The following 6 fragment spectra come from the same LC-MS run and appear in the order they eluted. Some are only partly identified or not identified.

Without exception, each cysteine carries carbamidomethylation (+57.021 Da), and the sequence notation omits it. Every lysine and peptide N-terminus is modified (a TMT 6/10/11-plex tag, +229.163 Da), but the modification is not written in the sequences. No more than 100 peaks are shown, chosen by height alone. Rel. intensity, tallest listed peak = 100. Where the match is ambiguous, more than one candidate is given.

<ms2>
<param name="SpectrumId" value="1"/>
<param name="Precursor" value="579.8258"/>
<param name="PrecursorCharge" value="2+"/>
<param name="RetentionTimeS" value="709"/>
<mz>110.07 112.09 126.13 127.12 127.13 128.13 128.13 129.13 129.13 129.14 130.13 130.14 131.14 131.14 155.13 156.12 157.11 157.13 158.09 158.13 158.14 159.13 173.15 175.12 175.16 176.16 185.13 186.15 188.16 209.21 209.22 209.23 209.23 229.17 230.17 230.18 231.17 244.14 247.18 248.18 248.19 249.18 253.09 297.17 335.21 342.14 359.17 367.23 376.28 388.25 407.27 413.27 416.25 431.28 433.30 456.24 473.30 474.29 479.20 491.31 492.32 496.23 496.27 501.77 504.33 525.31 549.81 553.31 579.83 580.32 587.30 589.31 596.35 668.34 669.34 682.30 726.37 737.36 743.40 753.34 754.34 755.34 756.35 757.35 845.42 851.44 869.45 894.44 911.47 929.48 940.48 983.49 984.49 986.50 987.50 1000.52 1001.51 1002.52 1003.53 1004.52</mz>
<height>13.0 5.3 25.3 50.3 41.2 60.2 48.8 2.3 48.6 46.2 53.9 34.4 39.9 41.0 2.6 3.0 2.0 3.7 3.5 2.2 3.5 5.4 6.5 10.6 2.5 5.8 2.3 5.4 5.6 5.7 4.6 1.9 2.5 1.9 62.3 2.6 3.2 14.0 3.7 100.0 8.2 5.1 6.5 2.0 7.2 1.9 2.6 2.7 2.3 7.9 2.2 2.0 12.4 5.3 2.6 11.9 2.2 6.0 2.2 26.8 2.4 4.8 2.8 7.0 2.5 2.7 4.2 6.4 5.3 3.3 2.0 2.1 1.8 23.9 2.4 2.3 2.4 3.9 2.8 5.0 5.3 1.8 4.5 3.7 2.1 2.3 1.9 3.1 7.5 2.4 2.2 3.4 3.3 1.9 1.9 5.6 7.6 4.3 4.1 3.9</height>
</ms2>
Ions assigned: no ion series assigned
Best hit: no peptide assigned

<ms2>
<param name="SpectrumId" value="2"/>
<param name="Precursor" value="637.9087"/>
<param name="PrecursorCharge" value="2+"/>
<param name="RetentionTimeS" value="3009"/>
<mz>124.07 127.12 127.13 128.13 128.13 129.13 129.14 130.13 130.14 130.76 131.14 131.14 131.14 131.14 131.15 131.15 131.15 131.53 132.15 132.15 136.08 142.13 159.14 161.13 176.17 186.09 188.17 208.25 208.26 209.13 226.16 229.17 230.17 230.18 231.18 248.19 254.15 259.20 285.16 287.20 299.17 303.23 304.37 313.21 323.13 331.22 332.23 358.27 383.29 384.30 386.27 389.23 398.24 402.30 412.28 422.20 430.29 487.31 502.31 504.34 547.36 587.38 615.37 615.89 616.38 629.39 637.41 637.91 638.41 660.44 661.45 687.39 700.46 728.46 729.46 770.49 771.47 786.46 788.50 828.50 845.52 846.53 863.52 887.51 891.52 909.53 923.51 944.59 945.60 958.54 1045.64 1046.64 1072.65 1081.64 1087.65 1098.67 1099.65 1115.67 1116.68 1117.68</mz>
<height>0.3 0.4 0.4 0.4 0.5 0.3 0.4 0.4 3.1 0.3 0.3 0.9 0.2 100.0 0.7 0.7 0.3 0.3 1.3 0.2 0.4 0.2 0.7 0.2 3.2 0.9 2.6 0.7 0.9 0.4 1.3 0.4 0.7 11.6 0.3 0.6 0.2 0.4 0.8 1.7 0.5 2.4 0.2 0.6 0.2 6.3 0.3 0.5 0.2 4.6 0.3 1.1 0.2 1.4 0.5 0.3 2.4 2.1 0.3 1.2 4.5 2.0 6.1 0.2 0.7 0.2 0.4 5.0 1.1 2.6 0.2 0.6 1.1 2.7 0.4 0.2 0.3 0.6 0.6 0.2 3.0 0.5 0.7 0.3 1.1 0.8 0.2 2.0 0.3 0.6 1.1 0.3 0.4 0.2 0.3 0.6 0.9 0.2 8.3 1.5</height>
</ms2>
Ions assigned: no ion series assigned
Best hit: not identified

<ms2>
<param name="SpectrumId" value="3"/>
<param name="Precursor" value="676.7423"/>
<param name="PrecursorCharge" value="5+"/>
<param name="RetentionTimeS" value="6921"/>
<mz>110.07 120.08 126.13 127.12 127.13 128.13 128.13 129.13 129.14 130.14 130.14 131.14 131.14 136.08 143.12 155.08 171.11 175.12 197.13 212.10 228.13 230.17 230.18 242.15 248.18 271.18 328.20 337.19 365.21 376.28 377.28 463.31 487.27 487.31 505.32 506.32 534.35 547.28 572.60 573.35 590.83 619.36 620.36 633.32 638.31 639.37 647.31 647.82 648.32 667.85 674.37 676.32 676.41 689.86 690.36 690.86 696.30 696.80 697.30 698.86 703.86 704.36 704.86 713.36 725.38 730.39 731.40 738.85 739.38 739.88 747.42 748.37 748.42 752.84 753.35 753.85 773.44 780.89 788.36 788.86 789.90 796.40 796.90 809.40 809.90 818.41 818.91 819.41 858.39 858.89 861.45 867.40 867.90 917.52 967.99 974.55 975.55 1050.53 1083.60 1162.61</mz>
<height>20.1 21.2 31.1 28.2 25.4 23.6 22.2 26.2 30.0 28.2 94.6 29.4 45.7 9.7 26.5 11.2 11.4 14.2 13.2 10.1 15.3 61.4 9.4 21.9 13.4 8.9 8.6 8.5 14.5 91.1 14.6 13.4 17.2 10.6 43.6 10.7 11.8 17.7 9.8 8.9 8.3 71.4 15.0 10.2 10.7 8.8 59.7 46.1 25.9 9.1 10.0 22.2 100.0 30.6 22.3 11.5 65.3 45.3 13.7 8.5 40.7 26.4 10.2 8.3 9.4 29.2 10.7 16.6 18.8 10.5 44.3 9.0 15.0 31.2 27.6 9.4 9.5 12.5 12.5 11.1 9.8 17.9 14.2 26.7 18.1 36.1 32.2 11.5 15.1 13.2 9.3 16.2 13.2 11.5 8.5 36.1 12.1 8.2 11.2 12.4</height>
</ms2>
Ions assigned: no ion series assigned
Best hit: unassigned

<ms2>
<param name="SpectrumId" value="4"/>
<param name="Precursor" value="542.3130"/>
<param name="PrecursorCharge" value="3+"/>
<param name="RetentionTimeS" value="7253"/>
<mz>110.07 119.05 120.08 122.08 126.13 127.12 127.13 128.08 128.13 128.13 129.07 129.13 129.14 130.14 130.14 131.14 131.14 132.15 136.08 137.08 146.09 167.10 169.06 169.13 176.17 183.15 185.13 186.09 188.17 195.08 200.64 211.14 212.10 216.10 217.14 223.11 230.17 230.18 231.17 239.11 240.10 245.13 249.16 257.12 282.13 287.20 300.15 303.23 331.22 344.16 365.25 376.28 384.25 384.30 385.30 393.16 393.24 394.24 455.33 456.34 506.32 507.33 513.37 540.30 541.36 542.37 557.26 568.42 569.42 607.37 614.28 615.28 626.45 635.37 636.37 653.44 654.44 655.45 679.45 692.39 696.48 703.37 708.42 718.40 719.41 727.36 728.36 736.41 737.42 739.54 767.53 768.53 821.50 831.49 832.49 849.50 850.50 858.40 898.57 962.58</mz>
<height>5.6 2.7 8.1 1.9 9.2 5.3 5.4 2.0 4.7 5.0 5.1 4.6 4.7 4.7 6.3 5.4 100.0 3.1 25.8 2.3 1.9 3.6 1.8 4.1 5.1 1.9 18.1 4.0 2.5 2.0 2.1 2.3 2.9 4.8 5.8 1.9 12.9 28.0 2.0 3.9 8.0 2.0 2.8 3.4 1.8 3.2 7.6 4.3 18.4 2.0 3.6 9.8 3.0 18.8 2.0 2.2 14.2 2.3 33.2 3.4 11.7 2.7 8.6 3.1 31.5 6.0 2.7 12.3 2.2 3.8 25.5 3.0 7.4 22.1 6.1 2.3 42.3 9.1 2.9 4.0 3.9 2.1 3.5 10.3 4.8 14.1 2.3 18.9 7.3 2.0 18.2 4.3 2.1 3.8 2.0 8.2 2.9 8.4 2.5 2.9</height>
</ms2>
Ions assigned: no ion series assigned
Best hit: not identified

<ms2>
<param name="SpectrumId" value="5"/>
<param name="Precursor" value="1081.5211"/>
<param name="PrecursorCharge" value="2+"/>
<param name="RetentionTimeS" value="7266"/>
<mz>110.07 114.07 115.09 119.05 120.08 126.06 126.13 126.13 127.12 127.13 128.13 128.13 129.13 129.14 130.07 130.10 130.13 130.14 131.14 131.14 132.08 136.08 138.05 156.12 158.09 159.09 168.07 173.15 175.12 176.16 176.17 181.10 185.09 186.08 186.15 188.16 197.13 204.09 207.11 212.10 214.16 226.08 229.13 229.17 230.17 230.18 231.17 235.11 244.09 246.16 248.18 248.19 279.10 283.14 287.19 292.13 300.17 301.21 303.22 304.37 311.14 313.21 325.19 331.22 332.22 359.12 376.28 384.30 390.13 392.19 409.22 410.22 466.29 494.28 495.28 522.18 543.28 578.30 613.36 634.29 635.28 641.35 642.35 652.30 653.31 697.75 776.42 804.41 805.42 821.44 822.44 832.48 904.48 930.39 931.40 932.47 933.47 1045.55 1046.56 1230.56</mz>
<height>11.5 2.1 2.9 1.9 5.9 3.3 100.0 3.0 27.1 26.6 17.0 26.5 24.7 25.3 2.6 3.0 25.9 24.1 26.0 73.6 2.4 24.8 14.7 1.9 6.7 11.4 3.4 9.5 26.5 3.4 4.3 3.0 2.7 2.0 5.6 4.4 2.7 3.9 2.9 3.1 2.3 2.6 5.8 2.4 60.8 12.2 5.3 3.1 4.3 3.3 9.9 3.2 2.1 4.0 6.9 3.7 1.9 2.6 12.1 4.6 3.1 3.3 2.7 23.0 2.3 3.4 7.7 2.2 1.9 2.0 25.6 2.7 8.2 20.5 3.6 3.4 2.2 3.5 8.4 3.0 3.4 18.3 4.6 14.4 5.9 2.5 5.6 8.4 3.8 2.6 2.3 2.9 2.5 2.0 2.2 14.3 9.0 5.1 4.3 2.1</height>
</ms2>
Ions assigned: no ion series assigned
Best hit: not identified

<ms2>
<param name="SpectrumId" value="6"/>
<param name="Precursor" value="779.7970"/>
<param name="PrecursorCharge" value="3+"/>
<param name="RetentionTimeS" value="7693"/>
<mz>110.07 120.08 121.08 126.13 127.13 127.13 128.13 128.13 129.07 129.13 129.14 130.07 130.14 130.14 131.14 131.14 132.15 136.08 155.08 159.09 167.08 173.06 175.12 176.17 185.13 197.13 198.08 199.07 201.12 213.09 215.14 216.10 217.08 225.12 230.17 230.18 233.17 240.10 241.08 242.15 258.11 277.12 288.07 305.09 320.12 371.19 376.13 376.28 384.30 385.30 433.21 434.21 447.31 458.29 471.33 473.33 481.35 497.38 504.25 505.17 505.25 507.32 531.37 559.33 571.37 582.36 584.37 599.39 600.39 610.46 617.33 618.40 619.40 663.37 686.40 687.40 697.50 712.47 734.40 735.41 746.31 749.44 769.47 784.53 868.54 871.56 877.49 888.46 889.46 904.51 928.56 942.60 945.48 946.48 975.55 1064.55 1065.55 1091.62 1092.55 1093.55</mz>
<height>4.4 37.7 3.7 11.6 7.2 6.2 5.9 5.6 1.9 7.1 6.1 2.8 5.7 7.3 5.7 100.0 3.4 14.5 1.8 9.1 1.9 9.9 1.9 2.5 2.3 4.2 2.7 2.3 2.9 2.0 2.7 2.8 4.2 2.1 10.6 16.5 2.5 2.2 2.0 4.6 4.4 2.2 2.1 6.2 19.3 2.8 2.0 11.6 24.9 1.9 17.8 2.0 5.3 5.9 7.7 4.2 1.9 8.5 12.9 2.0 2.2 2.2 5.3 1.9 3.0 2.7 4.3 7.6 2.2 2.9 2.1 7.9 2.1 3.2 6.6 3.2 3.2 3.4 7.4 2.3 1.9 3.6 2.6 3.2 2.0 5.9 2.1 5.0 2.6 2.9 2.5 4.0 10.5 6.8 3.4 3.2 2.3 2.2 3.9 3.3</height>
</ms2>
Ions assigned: no ion series assigned
Best hit: unidentified

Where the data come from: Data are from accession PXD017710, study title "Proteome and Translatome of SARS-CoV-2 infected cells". The sample was prepared from Homo sapiens. Sample details: run type: fraction series; material: cells; fraction: 6. Protease for the digest: trypsin. Instrument = Q Exactive HF; fragmentation = HCD.